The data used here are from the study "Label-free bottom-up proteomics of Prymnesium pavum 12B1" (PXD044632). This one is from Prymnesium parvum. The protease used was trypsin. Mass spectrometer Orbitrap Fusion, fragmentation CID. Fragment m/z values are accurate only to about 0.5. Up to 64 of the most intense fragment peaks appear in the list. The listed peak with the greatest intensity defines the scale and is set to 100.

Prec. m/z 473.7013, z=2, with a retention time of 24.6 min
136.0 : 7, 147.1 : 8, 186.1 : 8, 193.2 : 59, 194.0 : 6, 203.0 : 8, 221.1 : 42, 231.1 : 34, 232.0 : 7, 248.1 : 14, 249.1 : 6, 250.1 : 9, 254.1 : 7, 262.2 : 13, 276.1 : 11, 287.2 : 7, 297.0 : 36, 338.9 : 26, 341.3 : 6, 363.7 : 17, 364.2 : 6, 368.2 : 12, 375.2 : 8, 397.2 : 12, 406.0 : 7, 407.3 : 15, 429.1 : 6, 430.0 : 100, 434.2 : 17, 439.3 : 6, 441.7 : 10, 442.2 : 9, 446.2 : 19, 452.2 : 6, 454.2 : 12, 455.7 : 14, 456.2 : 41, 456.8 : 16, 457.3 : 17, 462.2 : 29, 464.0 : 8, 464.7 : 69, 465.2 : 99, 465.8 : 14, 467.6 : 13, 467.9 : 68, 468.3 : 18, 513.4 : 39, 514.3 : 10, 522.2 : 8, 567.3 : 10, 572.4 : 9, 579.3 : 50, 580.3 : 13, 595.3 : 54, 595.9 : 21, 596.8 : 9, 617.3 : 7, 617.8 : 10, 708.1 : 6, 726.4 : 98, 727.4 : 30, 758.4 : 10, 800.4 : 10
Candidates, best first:
  GYM(ox)TAMEK [95%]
Calculated mass: 945.3936 Da; Share of listed intensity explained: 33%; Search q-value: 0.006; Species: Prymnesium parvum
Identified fragments: 136.0 [Y immonium], 147.1 [y(1)], 193.2 [a(2)], 203.0 [b(2)-18], 221.1 [b(2)], 276.1 [y(2)], 363.7 [y(6)(2+)], 368.2 [b(3)], 407.3 [y(3)], 464.7 [p-18(2+)], 522.2 [b(5)-18], 579.3 [y(5)], 580.3 [y(5)+i], 726.4 [y(6)], 727.4 [y(6)+i], 800.4 [b(7)]